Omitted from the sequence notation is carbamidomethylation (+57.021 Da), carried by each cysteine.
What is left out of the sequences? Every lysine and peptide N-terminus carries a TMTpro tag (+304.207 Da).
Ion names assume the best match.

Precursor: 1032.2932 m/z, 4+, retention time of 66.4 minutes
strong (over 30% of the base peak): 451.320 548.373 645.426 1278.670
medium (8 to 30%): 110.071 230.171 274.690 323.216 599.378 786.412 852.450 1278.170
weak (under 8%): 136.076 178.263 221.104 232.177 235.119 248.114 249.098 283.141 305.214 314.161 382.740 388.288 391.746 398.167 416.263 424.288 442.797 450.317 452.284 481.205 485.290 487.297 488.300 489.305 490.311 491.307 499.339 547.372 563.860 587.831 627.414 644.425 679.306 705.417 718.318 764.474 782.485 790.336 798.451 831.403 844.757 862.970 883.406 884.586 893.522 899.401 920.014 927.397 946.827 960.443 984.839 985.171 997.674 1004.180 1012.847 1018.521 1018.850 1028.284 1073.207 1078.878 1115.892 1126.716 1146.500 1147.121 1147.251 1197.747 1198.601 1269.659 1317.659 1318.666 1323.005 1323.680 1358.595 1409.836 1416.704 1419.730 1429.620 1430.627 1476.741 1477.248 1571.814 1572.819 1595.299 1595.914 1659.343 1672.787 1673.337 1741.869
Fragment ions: 451.320: y1+; 548.373: y2+; 274.690: y2++; 645.426: y3+; 323.216: y3++; 782.485: y4+; 391.746: y4++; 587.831: y7++; 1571.814: y11+; 786.412: y11++; 452.284: b1+; 884.586: b2+; 442.797: b2++; 997.674: b3+; 499.339: b3++; 1126.716: b4+; 563.860: b4++; 1197.747: b5+; 599.378: b5++; 1409.836: b7+; 705.417: b7++; 798.451: b9++; 862.970: b10++; 1147.121: b15++; 1278.170: b17++; 852.450: b17+++; 1476.741: b21++; 984.839: b21+++; 1018.521: b22+++; 627.414: y3-H2O+; 764.474: y4-H2O+; 893.522: y5-NH3+; 1269.659: b17-NH3++; 424.288: a1+; 235.119: internal-HP; 283.141: internal-PGQ; 398.167: internal-DPGQ; 718.318: internal-PRSDFD; 110.071: H immonium; 136.076: Y immonium; 305.214: whole tag; 985.171: b21+++ iso1; 1018.850: b22+++ iso1; 1278.670: b17++ iso1; 1477.248: b21++ iso1; 1572.819: y11+ iso1
Possible identities:
1. FKLEAPDADELPRSDFDPGQDTYQHPPK - 0.99
PTMs: only the fixed ones; Molecular formula: C167[13C]21H284N40[15N]6O57; Precursor mass error: +4.2 ppm; Share of listed intensity explained: 73%; Backbone bonds with an ion: 16 of 27; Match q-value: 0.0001; Organism: Mus musculus; Measured neutral mass: 4125.144 Da

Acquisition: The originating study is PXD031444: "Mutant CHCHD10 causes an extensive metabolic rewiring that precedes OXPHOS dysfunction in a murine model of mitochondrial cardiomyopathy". The specimen is from Mus musculus. Conditions of this sample: material: heart. The protease here was trypsin. Spectra were acquired by HCD fragmentation; the instrument was Orbitrap Fusion Lumos.